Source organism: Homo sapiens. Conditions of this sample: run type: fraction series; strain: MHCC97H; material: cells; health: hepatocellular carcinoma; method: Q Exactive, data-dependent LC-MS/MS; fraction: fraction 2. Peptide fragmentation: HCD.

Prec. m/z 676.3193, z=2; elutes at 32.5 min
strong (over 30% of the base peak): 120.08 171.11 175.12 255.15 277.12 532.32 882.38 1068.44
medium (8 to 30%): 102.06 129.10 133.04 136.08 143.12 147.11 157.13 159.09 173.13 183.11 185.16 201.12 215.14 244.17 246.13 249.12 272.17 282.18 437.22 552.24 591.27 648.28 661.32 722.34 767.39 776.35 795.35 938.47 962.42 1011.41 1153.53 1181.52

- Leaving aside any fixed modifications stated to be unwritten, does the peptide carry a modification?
  Yes, specifically carbamidomethylation on C6.

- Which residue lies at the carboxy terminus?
  Arginine, symbol R.

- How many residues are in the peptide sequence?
  12 residues long.

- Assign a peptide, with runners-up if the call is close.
  - VAIGEC(cam)GLDFDR - 0.99

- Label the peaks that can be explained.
  102.06,E immonium
120.08,F immonium
133.04,C(cam) immonium
143.12,a2
171.11,b2
175.12,y1
437.22,y3
552.24,y4
591.27,y10^2
722.34,y6
882.38,y7
1011.41,y8
1068.44,y9
1181.52,y10

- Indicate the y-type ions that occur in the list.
  y1, y3, y4, y6, y7, y8, y9 and y10.

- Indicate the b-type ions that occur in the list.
  b2.